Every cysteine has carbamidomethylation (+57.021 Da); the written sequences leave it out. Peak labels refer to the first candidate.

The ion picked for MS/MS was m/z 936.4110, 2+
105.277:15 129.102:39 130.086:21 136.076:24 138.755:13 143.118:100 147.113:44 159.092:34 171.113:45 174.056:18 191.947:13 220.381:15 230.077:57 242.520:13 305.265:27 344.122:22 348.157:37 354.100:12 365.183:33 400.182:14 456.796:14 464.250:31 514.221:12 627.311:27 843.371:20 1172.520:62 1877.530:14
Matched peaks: 147.113 y1+, 365.183 y2+, 464.250 y3+, 627.311 y4+, 1172.520 y10+, 171.113 b2+, 400.182 b4+, 514.221 b5+, 129.102 y1-H2O+, 130.086 y1-NH3+, 348.157 y2-NH3+, 143.118 a2+, 230.077 int(ND), 344.122 int(NDN), 136.076 immonium Y, 159.092 immonium W
Putative peptide: AVNDNWGNGTSEYVW[Dioxidation]K - 90%
Modifications: dioxidation on W15; Formula: C82H114N22O29; Precursor error: -2.5 ppm; Backbone bonds with an ion: 8 of 15; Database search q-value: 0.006; From protein: OmpA family protein (H16_A0788, Q0KDI6); Species: Cupriavidus necator; Residues whose order the peaks leave open: A1-V2, N3-D4, G7-E12

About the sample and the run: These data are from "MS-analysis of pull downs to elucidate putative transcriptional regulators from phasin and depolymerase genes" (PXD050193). Origin (species): Cupriavidus necator H16. Experimental condition: strain: Re2058/pCB113 (derived from H16); material: promoter pull-down eluate from crude protein extract; medium: mineral salts medium with canola oil and urea; treatment: promoter DNA pull-down. Proteins were digested with trypsin. Acquisition instrument: Q Exactive HF. These are deconvoluted peaks, so an ion of higher charge, the precursor included, can appear at its 1+ m/z.